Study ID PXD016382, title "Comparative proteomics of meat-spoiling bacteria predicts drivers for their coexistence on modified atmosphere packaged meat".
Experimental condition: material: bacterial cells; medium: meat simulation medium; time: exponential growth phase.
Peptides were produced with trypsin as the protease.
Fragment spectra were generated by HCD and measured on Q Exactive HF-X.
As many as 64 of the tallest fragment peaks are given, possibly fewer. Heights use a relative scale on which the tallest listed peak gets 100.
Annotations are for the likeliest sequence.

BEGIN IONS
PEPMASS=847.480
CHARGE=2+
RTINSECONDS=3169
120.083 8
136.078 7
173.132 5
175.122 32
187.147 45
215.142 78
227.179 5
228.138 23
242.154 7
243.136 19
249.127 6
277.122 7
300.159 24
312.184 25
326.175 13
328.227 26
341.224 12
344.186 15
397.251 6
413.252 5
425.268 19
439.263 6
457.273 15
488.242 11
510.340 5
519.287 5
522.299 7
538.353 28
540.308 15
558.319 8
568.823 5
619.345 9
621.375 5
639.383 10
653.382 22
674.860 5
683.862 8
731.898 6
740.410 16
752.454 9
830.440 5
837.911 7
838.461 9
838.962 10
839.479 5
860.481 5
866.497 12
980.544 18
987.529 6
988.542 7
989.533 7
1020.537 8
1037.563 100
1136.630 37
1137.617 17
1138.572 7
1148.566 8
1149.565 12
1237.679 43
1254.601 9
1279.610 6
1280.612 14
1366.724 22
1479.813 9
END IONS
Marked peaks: 175.12 y1, 187.15 a2, 215.14 b2, 227.18 internal LL, 243.14 internal LE, 312.18 y2, 326.18 internal LET-H2O, 328.23 b3, 344.19 internal LET, 425.27 y3, 439.26 b4-H2O, 457.27 b4, 519.29 y9^2, 538.35 y4, 540.31 b5-H2O, 558.32 b5, 568.82 y10^2, 619.35 y11^2, 639.38 b6-H2O, 653.38 y5, 674.86 y12-H2O^2, 683.86 y12^2, 731.90 y13-NH3^2, 740.41 y13^2, 752.45 y6, 838.96 parent-NH3^2, 866.50 y7, 980.54 y8, 1020.54 y9-NH3, 1037.56 y9, 1136.63 y10, 1237.68 y11, 1366.72 y12, 1479.81 y13
Suggested sequence: TLLETVGNNVDLLHR
Probability: 0.99
PTMs: none | Molecular formula: C73H124N22O24 | Theoretical neutral mass: 1692.9159 Da | Bonds covered: 13 of 14 | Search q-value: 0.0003 | Stretches of unproven order: T1-L2